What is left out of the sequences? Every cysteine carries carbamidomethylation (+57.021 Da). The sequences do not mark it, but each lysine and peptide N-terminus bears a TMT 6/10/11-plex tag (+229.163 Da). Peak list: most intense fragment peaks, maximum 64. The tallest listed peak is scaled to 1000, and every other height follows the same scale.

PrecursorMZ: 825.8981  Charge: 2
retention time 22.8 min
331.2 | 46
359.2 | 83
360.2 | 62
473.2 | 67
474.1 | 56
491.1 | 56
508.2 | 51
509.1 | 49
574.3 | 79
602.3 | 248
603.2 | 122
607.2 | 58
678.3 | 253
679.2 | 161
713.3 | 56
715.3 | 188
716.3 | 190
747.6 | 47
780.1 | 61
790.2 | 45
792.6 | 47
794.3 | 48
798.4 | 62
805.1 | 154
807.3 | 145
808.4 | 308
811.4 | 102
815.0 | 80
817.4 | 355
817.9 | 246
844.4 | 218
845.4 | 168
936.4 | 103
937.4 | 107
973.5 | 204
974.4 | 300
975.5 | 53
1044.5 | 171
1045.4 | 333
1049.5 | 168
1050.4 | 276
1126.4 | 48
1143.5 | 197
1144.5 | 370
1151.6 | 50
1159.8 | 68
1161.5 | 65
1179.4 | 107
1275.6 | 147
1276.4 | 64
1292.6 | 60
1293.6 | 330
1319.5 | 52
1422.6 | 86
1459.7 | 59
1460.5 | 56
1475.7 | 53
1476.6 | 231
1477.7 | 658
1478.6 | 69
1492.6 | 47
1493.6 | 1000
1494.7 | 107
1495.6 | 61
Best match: ENELEEAVMSDR
Posterior probability: 0.99
Mods: only the fixed ones
Chemical formula: C64[13C]4H112N17[15N]O27S
Monoisotopic mass: 1649.7770 Da
Residues whose order the peaks leave open: M9-D11
Fragment ions:
* 331.2 = a1
* 359.2 = b1
* 473.2 = b2
* 491.1 = y4-NH3
* 508.2 = y4
* 574.3 = a3
* 602.3 = b3
* 603.2 = b3 M+1
* 607.2 = y5
* 678.3 = y6
* 715.3 = b4
* 790.2 = y7-NH3
* 807.3 = y7
* 844.4 = b5
* 936.4 = y8
* 973.5 = b6
* 1044.5 = b7
* 1049.5 = y9
* 1143.5 = b8
* 1161.5 = y10-NH3
* 1275.6 = y11-NH3
* 1276.4 = y11-NH3 M+1
* 1292.6 = y11
* 1459.7 = b11-NH3
* 1460.5 = b11-NH3 M+1
* 1476.6 = b11

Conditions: Species of origin: Escherichia coli. Sample details: strain: DH5-alpha; material: cell lysate digest; medium: LB broth. Proteolysis was carried out with trypsin. Spectra were recorded on Orbitrap Fusion using CID fragmentation. Fragment tolerance: 0.5 m/z.